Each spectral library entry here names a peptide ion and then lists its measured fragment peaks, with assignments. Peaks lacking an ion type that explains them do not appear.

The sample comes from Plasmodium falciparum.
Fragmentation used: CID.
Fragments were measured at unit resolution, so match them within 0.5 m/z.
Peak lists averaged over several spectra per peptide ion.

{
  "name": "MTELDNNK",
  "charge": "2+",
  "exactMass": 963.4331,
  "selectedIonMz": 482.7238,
  "peakList": [[205.1,58,"a2"],[233.0,89,"b2"],[261.1,50,"y2"],[344.1,127,"b3-H2O"],[362.1,47,"b3"],[375.3,73,"y3"],[474.0,1000,"precursor-H2O^2+"],[490.4,53,"y4"],[590.4,47,"b5"],[603.5,190,"y5"],[732.3,531,"y6"],[733.3,150,"y6 isotope"],[833.5,196,"y7"],[834.3,61,"y7 isotope"]]
}
Confidence in the match: 99%